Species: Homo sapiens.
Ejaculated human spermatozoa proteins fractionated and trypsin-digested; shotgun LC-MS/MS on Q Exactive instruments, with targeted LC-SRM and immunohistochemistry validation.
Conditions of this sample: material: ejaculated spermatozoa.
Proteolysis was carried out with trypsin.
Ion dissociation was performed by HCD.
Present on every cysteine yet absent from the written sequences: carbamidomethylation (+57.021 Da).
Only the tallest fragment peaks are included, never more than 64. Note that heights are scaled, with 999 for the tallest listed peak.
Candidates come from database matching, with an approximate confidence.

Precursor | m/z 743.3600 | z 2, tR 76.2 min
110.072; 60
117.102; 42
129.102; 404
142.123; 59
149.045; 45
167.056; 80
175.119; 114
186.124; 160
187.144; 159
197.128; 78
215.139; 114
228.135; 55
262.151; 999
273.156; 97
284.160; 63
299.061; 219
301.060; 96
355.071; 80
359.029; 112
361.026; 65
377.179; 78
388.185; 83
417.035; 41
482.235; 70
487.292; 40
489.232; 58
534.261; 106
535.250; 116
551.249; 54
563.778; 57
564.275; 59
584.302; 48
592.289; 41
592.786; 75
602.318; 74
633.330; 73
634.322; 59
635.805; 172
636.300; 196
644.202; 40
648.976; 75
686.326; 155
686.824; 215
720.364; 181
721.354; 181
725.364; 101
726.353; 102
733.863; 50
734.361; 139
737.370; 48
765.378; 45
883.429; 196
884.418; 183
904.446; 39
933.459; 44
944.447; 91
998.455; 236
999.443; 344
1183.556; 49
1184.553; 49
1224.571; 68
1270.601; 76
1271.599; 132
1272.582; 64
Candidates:
  ITSGKDYSVSAN(deam)SR, confident
Mods: deamidation on N12; Elemental formula: C61H100N18O25; Calculated monoisotopic mass: 1484.7107 Da; Measured neutral mass: 1484.705 Da; Residues the ladder does not order: S10-A11
Matched peaks:
262.151: y2
999.443: y9
686.824: y13^2
636.300: y12^2
884.418: y8
721.354: y7
186.124: int GK
187.144: a2
734.361: precursor-H2O^2
1271.599: y12
535.250: y5
215.139: b2
175.119: y1
273.156: int SGK
388.185: int SGKD
197.128: b2-H2O
377.179: y3
592.786: y11^2
602.318: b6
1224.571: b12
284.160: b3-H2O
634.322: y6
564.275: y10^2
1184.553: y11
584.302: b6-H2O
765.378: b7
933.459: b9-H2O
487.292: b5